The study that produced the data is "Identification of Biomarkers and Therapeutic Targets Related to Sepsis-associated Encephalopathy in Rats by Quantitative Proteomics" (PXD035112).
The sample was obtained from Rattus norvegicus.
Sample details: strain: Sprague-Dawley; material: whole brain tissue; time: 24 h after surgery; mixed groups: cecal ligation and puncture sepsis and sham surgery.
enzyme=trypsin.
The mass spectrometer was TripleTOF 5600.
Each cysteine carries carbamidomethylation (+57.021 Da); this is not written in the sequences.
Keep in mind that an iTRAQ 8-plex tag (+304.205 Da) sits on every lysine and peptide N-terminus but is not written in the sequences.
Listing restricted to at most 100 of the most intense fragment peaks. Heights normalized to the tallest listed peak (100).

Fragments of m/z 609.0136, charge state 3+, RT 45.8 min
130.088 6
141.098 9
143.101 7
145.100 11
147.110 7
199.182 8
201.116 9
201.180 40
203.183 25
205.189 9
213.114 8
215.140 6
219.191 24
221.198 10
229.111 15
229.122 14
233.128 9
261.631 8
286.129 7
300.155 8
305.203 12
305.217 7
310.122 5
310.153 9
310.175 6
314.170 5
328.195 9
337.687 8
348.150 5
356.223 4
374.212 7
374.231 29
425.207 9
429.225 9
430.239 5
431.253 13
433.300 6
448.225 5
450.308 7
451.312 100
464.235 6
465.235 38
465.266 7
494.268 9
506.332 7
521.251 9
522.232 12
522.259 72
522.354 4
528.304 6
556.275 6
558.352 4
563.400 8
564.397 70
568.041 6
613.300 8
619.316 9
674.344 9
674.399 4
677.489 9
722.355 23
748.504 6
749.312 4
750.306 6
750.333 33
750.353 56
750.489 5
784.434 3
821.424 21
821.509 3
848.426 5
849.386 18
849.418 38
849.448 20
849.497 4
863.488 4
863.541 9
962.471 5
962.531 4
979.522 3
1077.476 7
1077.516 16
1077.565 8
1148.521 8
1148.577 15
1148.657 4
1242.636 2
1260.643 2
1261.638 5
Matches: {"CGPMVLDALIK": "almost certain, 99%"}
Modified residues: only the fixed ones
Theoretical neutral mass: 1824.0463 Da
Precursor error: -14.9 ppm
Bonds covered: 10 of 10
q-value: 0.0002
Order not shown by the fragments: none
Peaks accounted for:
ion	m/z
y1	451.31
y2	564.40
y3	677.49
y4	748.50
y5	863.54
b1	465.24
b2	522.26
b3	619.32
b4	750.35
b5	849.42
b7	1077.52
b8	1148.58
b9	1261.64
y1-H2O	433.30
a2	494.27
a4	722.36
a5	821.42
int. PMVLD	556.28